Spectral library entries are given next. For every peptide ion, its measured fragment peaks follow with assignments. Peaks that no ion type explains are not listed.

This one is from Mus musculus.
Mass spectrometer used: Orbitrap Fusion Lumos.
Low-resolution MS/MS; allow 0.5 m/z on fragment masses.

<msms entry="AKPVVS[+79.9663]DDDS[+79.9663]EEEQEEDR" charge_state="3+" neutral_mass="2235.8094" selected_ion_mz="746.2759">
<mzs>158.01 175.09 290.05 419.10 539.14 548.16 549.06 662.22 676.28 677.39 805.26 806.38 934.26 974.46 1247.47</mzs>
<intensities>23 90 64 44 20 100 44 21 93 25 75 43 49 48 22</intensities>
<ion>"y(1)-17" "y(1)" "y(2)" "y(3)" "b(10)-98^2" "y(4)" "y(4) M+1" "b(6)" "y(5)" "y(5) M+1" "y(6)" "y(6) M+1" "y(7)" "b(16)^2" "y(10)-98"</ion>
</msms>
Confidence: 99%

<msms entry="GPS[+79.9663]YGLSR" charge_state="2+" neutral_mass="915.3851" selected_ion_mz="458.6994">
<mzs>136.09 154.99 175.04 224.10 262.14 322.05 357.20 358.18 375.22 432.20 433.16 595.22 596.19 664.29 665.33</mzs>
<intensities>100 29 25 25 17 9 11 12 26 66 21 26 10 53 21</intensities>
<ion>"Imm-Y" "b(2)" "y(1)" "b(3)-98" "y(2)" "b(3)" "y(3)-18" "y(3)-17" "y(3)" "y(4)" "y(4) M+1" "y(5)" "y(5) M+1" "y(6)-98" "y(6)-98 M+1"</ion>
</msms>
Confidence: 99%

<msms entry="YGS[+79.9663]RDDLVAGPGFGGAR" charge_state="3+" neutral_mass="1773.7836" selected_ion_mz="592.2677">
<mzs>136.06 175.10 221.09 285.02 507.23 564.22 661.26 676.20 789.35 790.33 888.33 1016.43</mzs>
<intensities>24 37 63 84 63 66 48 37 100 42 48 34</intensities>
<ion>"Imm-Y" "y(1)" "b(2)" "y(3)-18" "y(5)" "y(6)" "y(7)" "b(6)-98" "y(9)" "y(9) M+1" "y(10) or b(8)-98" "b(10)-98"</ion>
</msms>
Confidence: 99%